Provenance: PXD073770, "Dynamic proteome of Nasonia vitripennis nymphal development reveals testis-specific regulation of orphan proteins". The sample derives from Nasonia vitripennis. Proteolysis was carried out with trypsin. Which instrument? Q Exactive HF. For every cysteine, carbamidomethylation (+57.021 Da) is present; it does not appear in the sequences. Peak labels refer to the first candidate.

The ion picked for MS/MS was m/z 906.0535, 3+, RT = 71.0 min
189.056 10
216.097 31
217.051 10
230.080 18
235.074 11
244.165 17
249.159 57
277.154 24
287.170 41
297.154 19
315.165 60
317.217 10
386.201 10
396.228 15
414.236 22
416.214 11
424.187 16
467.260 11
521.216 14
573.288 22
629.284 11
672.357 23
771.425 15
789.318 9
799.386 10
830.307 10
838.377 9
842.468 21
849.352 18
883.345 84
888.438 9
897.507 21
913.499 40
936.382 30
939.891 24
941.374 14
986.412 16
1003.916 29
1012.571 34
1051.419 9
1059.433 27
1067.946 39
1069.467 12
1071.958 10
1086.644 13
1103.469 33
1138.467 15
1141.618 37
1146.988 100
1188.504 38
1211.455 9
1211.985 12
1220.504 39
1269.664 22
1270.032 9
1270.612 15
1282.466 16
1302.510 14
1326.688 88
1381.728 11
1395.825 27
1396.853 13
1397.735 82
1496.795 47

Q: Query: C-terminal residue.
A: Arginine (R).

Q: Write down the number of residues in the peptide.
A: Residues: 21.

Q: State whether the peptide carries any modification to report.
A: Yep: oxidation on M3.

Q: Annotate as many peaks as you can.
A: y4 at 629.284, y5 at 789.318, y6 at 936.382, y7 at 1051.419, y8 at 1211.455, y9 at 1282.466, y13++ at 883.345, y14++ at 939.891, y15++ at 1003.916, y16++ at 1067.946, y17++ at 1103.469, y18++ at 1146.988, y19++ at 1220.504, b2 at 277.154, b3 at 424.187, b7 at 838.377, y16-NH3++ at 1059.433, y18-NH3++ at 1138.467, y19-CH4SO++ at 1188.504, y19-NH3++ at 1211.985, a2 at 249.159, internal-QQIP at 467.260

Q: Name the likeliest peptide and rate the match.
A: IYM(ox)SAQQIPRDDACDFCFCFR - 99%
Looks chimeric with: SAGVVAGQEVAAVVAEEPK, 2+, precursor 905.98. Ions: b3 at 216.097, y2 at 244.165, b4 at 315.165, b5 at 414.236, y5 at 573.288, y6 at 672.357, y7 at 771.425, y9 at 913.499, y10 at 1012.571, y12 at 1269.664, y13 at 1326.688, y14 at 1397.735, y15 at 1496.795